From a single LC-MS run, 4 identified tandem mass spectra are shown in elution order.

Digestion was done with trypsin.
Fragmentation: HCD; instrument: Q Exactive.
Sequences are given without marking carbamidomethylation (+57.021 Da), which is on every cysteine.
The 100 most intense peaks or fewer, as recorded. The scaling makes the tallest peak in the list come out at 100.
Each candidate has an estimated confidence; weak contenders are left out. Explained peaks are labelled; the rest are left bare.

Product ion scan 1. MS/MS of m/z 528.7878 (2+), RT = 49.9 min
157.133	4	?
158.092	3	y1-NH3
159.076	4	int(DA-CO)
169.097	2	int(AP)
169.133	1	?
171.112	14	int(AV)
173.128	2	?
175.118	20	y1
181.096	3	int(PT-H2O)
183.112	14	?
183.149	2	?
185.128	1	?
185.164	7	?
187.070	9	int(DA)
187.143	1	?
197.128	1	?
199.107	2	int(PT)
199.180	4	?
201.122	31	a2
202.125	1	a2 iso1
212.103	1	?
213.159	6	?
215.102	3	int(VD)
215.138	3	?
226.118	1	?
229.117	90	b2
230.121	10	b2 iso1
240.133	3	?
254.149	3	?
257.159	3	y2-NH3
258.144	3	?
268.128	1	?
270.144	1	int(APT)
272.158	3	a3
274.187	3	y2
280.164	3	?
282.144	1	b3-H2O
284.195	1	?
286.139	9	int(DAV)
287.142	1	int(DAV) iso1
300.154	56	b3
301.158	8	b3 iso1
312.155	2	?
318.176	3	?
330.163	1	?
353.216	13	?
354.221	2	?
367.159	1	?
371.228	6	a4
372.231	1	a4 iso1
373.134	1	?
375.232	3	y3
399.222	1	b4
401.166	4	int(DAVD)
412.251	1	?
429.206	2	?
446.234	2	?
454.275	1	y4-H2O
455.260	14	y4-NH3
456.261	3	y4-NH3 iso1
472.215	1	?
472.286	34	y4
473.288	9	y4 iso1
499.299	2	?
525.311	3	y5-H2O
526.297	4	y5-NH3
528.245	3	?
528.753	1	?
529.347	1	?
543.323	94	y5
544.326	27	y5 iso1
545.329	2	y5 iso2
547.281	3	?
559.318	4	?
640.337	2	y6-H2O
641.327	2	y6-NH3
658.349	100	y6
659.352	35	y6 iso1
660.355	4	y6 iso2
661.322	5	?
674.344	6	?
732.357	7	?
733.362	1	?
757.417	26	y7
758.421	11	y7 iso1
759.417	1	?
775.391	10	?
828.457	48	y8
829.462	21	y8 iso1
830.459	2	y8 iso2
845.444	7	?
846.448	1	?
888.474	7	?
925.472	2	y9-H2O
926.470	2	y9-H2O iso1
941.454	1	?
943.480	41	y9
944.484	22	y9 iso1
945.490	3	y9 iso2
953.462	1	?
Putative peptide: IDAVDAPTVR (99%)
Theoretical neutral mass: 1055.5611 Da
Explained intensity: 84%
Bonds covered: 9 of 9

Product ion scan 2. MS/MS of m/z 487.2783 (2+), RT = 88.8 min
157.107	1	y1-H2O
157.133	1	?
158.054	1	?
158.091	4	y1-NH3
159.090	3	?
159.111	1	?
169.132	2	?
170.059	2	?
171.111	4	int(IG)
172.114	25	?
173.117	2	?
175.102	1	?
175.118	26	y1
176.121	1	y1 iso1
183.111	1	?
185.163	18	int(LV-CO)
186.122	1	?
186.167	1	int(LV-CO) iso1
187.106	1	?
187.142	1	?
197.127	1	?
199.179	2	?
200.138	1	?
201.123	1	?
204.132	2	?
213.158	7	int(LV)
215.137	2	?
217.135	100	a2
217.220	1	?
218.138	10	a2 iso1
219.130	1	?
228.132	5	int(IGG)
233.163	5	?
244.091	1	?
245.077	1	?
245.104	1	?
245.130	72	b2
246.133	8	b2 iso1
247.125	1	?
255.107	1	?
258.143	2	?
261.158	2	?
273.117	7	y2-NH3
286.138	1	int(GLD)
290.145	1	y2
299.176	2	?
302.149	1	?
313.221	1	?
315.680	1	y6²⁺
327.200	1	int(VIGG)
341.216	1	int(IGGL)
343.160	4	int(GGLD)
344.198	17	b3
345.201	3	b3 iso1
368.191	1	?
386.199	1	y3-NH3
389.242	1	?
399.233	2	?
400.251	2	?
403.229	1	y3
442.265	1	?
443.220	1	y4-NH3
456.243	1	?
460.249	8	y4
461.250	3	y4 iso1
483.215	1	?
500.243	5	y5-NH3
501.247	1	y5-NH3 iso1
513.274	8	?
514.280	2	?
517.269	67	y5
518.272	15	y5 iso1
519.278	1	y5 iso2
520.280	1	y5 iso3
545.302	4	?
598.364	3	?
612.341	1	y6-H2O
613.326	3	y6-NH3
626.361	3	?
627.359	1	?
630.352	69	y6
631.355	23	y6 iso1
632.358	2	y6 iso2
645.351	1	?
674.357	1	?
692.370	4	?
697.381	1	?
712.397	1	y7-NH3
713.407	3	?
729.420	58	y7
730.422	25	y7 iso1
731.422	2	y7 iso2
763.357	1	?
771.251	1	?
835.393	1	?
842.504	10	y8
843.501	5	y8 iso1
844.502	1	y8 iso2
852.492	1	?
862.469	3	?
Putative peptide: MLVIGGLDR (99%)
Theoretical neutral mass: 972.5426 Da
Explained intensity: 84%
Bonds covered: 8 of 8

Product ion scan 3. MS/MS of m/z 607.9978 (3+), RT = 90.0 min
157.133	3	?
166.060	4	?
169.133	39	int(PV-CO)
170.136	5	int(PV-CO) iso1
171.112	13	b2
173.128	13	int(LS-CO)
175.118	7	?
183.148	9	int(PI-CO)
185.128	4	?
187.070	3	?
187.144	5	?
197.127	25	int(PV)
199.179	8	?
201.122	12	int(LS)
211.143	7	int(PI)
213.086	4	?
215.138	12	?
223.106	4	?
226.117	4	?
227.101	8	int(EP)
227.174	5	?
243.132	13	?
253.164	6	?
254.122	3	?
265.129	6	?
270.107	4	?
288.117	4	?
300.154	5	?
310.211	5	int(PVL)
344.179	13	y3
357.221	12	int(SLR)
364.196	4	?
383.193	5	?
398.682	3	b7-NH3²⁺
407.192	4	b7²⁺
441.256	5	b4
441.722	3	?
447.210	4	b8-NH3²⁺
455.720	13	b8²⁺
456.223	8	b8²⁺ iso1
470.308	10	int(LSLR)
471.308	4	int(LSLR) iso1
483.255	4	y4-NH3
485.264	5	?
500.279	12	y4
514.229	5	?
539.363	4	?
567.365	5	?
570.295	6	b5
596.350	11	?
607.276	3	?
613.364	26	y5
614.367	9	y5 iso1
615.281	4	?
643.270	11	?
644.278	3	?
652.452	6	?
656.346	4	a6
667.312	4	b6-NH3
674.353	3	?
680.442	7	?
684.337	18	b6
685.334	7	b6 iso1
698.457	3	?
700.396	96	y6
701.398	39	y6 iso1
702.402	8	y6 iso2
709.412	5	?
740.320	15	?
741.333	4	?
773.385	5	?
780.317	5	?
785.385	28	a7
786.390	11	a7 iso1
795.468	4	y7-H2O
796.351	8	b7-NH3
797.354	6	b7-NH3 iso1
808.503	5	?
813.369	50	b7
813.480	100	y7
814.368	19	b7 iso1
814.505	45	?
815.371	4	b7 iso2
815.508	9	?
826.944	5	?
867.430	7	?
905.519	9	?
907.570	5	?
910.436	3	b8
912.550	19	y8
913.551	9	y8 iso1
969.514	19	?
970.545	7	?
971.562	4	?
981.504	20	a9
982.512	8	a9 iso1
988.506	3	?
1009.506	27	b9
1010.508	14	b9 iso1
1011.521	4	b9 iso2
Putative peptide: GINRENEPVLSLRPID (99%)
Theoretical neutral mass: 1820.9745 Da
Explained intensity: 70%
Bonds covered: 11 of 15

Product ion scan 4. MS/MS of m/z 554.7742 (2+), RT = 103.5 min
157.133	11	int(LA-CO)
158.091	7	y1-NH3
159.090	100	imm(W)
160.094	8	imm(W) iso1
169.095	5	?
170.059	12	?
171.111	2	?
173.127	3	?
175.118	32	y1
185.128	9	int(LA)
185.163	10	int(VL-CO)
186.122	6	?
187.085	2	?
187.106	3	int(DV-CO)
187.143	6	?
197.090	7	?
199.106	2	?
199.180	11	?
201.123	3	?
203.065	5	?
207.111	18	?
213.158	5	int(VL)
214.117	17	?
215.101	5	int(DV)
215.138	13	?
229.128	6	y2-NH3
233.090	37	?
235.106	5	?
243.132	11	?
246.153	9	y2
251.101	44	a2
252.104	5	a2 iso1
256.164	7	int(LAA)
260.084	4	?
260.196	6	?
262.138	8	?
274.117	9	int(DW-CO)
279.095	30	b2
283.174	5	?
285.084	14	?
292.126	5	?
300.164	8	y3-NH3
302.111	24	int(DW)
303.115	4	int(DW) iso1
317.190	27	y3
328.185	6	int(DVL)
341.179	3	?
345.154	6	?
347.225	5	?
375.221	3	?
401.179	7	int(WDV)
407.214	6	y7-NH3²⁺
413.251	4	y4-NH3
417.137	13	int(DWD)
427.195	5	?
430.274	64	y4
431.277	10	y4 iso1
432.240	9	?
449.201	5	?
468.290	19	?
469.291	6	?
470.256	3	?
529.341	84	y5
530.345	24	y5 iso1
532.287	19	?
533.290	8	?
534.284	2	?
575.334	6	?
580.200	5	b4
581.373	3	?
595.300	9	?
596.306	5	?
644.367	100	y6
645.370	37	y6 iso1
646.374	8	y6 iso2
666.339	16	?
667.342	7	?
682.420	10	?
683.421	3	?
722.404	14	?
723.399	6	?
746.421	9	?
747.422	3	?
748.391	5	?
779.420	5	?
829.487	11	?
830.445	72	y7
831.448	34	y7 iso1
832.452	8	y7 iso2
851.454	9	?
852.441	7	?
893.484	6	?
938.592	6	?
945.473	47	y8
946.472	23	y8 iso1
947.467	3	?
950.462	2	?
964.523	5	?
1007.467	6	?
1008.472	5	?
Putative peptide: YDWDVLAAR (99%)
Theoretical neutral mass: 1107.5349 Da
Explained intensity: 67%
Bonds covered: 8 of 8